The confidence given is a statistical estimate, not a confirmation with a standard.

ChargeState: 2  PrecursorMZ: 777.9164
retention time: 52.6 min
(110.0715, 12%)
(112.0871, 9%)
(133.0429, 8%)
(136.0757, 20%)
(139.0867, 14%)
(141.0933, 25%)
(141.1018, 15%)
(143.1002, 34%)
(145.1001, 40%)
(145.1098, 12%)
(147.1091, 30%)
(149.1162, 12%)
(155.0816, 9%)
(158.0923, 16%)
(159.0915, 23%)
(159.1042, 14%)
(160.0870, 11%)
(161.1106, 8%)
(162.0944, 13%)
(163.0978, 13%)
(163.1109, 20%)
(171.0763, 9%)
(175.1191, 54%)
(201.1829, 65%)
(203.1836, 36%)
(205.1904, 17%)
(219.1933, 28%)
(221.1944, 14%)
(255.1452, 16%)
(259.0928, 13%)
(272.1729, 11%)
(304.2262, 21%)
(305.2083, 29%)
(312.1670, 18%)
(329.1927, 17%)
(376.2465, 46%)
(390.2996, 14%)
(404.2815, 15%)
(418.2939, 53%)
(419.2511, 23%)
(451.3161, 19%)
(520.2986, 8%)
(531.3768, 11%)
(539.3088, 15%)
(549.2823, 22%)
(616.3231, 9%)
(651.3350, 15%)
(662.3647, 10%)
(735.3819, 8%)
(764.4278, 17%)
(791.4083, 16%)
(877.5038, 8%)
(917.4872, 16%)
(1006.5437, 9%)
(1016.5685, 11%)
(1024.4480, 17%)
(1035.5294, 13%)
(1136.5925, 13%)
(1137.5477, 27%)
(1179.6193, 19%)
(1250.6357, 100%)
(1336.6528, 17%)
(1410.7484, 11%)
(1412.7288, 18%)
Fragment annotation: 175.12 -> y_1 +R; 549.28 -> y_4 +IC[Carbamidomethyl]T; 791.41 -> y_6 +LE; 1035.53 -> y_8 +MI; 1136.59 -> y_9 +T; 419.25 -> b_1 +[iTRAQ8plex]-N; 520.30 -> b_2 +T; 651.34 -> b_3 +M; 764.43 -> b_4 +I; 877.50 -> b_5 +L; 1006.54 -> b_6 +E; 158.09 -> y_1-NH3; 112.09 -> imm R-NH3; 133.04 -> imm C(cam)
Best match: [iTRAQ8plex]-NTMILEIC[Carbamidomethyl]TR
Conf.: near certain
Also possible: nothing close
Chemical formula: C58[13C]7H115N18[15N]O20S2
Error: -1.9 ppm
Bonds covered: 7 of 9
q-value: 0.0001
Organism: Homo sapiens
Neutral mass: 1553.818 Da

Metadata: The sample is from Homo sapiens. Sample details: material: uterosacral ligament connective tissue. Proteins were digested with trypsin. Instrument = Q Exactive.